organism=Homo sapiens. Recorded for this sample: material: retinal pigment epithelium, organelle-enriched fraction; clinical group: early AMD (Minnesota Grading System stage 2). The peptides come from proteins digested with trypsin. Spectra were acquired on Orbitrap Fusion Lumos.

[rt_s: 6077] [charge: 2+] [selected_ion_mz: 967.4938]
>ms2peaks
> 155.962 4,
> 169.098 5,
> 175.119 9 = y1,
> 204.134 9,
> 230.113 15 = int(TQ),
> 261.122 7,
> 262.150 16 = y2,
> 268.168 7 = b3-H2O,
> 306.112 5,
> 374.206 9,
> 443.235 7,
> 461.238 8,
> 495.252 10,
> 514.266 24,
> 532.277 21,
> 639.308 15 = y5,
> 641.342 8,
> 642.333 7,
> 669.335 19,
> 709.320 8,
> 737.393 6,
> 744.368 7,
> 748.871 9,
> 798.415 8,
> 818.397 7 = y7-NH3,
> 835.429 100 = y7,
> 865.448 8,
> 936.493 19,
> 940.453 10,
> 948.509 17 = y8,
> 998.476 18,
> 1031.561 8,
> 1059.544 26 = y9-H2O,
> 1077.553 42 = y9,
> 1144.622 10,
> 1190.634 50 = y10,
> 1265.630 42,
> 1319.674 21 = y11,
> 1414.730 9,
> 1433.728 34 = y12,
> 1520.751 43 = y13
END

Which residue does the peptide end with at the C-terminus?
Residue: arginine (R).

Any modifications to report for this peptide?
Yes, record formylation on T9.

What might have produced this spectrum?
LATQSNEIT[Formyl]IPVTFESR
Est. probability: 0.90
Next best: none